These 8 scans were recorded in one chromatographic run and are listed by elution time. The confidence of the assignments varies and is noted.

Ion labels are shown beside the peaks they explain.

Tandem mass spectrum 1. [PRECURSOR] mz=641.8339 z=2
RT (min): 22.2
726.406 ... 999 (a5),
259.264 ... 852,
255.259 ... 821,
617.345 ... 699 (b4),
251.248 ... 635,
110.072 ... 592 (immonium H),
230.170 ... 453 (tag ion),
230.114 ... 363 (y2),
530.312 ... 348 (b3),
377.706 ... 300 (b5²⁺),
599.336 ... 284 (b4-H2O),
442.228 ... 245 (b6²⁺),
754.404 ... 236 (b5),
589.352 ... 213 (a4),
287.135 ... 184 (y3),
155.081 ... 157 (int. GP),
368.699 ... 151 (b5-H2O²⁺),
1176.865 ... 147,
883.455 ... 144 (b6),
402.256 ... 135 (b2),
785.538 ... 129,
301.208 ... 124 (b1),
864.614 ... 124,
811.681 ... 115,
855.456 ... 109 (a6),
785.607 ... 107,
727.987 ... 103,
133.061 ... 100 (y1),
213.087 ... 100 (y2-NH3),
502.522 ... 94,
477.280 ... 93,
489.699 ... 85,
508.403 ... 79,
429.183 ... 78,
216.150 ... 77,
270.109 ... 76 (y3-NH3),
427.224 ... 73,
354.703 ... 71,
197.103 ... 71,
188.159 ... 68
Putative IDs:
  (tmt)-ATQSHELGPN	high
Chemical formula: C51[13C]4H88N15[15N]O19 | Stretches of unproven order: none

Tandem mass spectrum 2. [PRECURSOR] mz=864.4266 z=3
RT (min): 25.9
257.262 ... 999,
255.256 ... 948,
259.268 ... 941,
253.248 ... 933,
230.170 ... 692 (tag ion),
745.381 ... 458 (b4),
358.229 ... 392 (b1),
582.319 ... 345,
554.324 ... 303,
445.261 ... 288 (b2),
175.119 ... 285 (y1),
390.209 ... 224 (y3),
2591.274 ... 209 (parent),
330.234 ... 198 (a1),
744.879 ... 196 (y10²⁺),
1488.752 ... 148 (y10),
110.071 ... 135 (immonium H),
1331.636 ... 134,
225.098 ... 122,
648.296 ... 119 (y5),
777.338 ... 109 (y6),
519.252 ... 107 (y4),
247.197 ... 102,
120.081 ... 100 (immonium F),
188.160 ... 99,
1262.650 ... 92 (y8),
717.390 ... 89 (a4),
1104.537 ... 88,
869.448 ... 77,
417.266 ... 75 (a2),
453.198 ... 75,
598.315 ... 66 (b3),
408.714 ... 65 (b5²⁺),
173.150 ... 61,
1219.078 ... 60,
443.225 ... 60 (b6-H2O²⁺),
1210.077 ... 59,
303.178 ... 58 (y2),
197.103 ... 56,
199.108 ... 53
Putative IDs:
  (tmt)-QSH(ox)FASAEPEQK(tmt)EEESQR	medium

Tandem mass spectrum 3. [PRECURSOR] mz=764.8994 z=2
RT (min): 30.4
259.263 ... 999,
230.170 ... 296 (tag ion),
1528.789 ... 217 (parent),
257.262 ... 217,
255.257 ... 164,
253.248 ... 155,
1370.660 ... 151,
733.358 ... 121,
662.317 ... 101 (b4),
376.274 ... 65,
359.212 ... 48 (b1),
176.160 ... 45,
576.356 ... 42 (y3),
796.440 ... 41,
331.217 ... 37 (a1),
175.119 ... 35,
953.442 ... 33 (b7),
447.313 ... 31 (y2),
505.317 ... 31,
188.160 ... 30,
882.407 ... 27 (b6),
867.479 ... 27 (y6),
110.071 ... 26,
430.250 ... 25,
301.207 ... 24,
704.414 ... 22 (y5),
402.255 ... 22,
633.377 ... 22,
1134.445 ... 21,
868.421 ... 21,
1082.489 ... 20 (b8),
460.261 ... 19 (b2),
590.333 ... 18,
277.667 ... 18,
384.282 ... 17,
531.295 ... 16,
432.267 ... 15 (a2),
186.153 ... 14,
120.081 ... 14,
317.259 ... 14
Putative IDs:
  (tmt)-ETSDYGAEK(tmt)A	fairly high
Chemical formula: C60[13C]8H107N13[15N]2O24 | Stretches of unproven order: S3-D4, K9-A10

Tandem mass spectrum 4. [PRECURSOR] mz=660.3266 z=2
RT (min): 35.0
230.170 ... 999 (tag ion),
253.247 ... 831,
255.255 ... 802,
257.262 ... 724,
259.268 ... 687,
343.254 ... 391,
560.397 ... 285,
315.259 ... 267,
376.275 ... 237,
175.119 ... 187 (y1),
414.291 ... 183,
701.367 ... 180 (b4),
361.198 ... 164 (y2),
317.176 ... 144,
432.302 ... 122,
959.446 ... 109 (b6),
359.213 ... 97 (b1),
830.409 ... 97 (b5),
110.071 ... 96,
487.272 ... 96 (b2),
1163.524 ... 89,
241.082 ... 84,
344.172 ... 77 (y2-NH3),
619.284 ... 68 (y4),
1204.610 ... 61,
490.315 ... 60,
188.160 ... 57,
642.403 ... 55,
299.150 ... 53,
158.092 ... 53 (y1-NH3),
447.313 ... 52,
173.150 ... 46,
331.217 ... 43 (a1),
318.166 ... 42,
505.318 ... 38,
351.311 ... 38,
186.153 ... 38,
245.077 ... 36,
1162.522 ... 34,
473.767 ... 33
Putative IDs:
  (tmt)-EQVDEEWR	high
Chemical formula: C54[13C]4H87N14[15N]O20 | Stretches of unproven order: V3-D4

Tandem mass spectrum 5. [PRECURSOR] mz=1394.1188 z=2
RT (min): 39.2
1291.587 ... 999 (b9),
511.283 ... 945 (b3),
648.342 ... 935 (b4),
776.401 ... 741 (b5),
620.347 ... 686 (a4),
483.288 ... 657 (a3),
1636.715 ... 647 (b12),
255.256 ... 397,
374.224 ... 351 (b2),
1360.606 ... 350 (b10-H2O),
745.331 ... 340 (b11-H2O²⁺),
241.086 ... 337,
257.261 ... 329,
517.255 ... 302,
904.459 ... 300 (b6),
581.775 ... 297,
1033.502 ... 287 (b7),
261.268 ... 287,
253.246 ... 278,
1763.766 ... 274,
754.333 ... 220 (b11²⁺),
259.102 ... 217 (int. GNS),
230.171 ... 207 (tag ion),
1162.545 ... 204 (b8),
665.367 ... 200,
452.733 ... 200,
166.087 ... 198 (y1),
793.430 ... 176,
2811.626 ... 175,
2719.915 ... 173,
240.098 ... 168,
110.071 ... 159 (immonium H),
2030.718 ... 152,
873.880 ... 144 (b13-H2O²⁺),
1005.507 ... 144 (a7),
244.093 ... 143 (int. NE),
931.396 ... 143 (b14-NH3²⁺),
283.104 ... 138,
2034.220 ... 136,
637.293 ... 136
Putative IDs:
  (tmt)-SGHHQQEEESEEQNEGNSVLSGF	high
Chemical formula: C111[13C]4H172N33[15N]O47 | Stretches of unproven order: S1-G2, S10-E11, Q13-G22

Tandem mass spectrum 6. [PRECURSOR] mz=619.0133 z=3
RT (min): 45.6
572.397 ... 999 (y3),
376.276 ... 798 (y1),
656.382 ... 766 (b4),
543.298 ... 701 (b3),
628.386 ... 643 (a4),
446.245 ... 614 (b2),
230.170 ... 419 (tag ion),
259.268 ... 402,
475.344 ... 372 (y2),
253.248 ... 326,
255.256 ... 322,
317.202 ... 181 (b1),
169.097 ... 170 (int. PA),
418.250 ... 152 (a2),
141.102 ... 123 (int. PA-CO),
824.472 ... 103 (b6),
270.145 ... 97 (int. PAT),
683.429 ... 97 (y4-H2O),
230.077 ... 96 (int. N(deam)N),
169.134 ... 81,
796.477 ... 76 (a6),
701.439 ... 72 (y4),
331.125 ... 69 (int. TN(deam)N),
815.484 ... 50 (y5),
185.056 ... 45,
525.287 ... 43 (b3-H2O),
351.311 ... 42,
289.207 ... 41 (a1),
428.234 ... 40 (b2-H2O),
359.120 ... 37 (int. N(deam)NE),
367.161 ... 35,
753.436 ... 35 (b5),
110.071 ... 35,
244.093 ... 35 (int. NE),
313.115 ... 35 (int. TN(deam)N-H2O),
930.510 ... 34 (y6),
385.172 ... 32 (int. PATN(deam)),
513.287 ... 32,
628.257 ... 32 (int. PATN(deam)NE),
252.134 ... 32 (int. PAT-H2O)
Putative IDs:
  (tmt)-SEPIPATN(deam)NEPVK(tmt)	fairly high
  (tmt)-SEPIPATNN(deam)EPVK(tmt)	very low
The peaks do not settle the modification site.
Chemical formula: C76[13C]8H137N17[15N]2O27 | Stretches of unproven order: none

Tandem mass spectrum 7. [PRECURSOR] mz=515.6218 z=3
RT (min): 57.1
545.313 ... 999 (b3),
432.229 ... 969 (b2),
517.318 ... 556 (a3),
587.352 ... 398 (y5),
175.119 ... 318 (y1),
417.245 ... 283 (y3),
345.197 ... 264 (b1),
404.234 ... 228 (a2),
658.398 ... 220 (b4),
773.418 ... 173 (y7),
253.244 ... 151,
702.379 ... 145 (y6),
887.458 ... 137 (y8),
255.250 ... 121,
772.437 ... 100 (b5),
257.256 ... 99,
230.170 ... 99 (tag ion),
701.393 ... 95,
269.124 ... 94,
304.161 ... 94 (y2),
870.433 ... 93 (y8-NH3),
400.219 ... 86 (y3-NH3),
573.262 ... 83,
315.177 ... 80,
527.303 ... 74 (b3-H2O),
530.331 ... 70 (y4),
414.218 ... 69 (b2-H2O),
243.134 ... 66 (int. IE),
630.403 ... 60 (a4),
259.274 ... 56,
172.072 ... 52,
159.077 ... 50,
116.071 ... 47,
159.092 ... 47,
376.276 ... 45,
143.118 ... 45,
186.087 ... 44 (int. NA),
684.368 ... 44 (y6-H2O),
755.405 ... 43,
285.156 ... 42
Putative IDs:
  (tmt)-DSLINAN(deam)GLIER	low
  (tmt)-DSLINAN(deam)GIIER	low
These differ only by I and L, which have the same mass.

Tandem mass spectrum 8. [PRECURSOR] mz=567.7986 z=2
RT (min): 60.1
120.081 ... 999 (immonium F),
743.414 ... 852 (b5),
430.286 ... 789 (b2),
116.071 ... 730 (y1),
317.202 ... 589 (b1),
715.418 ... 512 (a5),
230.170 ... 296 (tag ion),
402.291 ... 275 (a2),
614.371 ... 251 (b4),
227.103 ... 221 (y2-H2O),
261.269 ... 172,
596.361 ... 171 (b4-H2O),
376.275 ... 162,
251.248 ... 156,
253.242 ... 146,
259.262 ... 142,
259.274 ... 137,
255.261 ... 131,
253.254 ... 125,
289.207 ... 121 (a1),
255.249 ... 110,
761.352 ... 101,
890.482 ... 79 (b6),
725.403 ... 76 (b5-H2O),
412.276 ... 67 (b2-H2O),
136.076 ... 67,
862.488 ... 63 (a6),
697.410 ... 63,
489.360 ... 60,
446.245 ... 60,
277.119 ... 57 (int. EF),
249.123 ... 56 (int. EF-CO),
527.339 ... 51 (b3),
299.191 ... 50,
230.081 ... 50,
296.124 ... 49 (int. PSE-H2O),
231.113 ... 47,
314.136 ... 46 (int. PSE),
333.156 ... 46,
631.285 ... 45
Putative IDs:
  (tmt)-SLPSEFEP	high
Chemical formula: C49[13C]4H80N9[15N]O17 | Stretches of unproven order: none

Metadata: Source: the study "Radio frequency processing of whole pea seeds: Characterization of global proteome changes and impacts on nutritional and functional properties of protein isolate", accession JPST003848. Organism(s): Lathyrus oleraceus subsp. oleraceus. Protease for the digest: trypsin. Mass spectrometer used: Q Exactive.